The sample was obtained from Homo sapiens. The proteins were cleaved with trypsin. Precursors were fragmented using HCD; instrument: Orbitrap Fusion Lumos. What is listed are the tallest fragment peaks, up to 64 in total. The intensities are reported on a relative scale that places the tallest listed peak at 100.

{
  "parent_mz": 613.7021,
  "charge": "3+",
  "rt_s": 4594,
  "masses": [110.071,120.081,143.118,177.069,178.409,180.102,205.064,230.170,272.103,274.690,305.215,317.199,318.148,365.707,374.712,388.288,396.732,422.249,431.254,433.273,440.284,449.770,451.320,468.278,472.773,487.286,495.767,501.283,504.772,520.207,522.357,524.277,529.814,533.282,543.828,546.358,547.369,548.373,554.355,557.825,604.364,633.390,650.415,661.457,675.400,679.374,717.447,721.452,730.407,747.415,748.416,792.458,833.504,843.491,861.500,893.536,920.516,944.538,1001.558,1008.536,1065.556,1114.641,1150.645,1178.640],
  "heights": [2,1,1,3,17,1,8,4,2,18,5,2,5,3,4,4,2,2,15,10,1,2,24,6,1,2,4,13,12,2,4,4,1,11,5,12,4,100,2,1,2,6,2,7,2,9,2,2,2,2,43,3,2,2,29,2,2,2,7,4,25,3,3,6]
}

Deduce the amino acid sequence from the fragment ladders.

Precursor (3+) at m/z 613.7021: neutral mass 1838.084 Da.

y ladder (C-terminus first), start = water + proton (19.018):
y1 451.320: +432.302 = K(+304.21)
y2 548.373: +97.053 = P
y3 661.457: +113.084 = L/I
Going from the last y ion to the whole peptide (MH+): 1177.63 = an open gap

b ions in order from the N-terminus, measured from a proton (1.007):
b1 433.273: +432.266 = Q with the terminal +304.21
b2 546.358: +113.085 = L/I
b3 633.390: +87.032 = S
b4 748.416: +115.026 = D
b5 861.500: +113.084 = L/I
b6 1008.536: +147.036 = M(+15.99)
b7 1065.556: +57.020 = G
b8 1178.640: +113.084 = L/I
MH+ less water exceeds the last b ion by 642.44, corresponding to an open gap

Spectrum assigned to (tmtpro)-QISDLM(ox)GLIPK(tmtpro) (calc. 1838.083 Da). The steps do not tell L from I, so the letters chosen there are not shown by the ladders.

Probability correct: 99%
Peak assignments: 548.373 y2 | 748.416 b4 | 861.500 b5 | 1065.556 b7 | 451.320 y1 | 274.690 y2^2 | 546.358 b2 | 433.273 b1 | 205.064 int M(ox)G | 661.457 y3 | 1001.558 b7-CH4SO | 1178.640 b8 | 633.390 b3 | 305.215 whole tag | 318.148 int LM(ox)G | 1008.536 b6 | 1150.645 a8 | 1114.641 b8-CH4SO | 177.069 int M(ox)G-CO | 730.407 b4-H2O | 944.538 b6-CH4SO | 843.491 b5-H2O | 833.504 a5